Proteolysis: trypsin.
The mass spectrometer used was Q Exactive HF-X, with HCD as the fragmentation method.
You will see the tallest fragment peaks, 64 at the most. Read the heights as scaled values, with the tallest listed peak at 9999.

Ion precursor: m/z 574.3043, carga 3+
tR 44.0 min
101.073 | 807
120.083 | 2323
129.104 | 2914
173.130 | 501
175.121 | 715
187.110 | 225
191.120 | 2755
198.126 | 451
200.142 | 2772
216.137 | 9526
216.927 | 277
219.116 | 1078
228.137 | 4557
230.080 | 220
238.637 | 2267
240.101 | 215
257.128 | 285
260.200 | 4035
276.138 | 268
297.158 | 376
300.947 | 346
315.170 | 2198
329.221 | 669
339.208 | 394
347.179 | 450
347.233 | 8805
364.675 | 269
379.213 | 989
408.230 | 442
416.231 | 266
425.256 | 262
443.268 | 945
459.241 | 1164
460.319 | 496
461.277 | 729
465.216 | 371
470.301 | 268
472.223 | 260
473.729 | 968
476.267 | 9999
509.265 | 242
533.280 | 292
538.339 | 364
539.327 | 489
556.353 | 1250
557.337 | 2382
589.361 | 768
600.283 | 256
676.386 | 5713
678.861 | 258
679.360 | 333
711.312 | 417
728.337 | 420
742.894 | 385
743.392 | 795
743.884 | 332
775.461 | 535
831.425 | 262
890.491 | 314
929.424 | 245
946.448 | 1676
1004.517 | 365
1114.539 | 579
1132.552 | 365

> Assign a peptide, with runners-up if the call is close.
AFQQNKNDVSIPGFR (99%)

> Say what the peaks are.
ion	m/z
y1	175.121
y3	379.213
y4	476.267
y4^2	238.637
y6	676.386
y7	775.461
y8	890.491
b2	219.116
b3	347.179
b7	831.425
b8	946.448
b8^2	473.729
b10	1132.552
y4-17	459.241
y12-18^2	678.861
y12-17^2	679.360
y13-18^2	742.894
y13-17^2	743.392
b8-17	929.424
b8-17^2	465.216
b10-18	1114.539
a2	191.120
int. NKND	472.223
immonium Q	101.073
immonium F	120.083